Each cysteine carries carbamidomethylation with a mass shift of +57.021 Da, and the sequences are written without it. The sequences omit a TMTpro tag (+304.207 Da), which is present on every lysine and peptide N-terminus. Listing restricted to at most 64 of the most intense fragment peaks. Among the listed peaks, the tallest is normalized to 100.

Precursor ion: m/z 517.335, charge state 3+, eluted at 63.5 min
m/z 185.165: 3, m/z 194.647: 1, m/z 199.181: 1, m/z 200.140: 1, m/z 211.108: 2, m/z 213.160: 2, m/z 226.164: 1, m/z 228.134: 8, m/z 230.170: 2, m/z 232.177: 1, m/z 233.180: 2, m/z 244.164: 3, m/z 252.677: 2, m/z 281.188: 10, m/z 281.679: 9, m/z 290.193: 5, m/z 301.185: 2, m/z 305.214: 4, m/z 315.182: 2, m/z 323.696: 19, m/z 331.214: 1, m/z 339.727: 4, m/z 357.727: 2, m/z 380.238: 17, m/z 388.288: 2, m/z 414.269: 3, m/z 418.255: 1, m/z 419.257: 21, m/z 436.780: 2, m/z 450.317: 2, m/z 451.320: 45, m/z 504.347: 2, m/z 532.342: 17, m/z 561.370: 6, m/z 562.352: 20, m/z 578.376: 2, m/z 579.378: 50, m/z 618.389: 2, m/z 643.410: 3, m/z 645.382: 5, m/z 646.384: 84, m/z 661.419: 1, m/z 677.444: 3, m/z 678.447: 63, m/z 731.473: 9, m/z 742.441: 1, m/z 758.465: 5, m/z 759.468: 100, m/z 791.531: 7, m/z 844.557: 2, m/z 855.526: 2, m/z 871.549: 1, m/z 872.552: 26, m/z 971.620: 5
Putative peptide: NINLIVQK (confidence 99%)
Backbone bonds with an ion: 7 of 7
Peak identities: 185.165 is internal-IV-CO, 200.140 is internal-IN-CO, 213.160 is internal-IV, 226.164 is y1 2+, 228.134 is internal-IN, 281.679 is y2-NH3 2+, 290.193 is y2 2+, 305.214 is whole tag, 331.214 is y3-NH3 2+, 339.727 is y3 2+, 419.257 is b1, 451.320 is y1, 504.347 is a2, 532.342 is b2, 561.370 is y2-H2O, 562.352 is y2-NH3, 579.378 is y2, 618.389 is a3, 646.384 is b3, 661.419 is y3-NH3, 678.447 is y3, 731.473 is a4, 742.441 is b4-NH3, 759.468 is b4, 791.531 is y4, 844.557 is a5, 855.526 is b5-NH3, 872.552 is b5, 971.620 is b6

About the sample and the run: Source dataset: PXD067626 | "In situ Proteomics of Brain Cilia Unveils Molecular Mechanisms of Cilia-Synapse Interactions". Organism(s): Mus musculus. The enzyme used for digestion was trypsin. Fragmentation | HCD.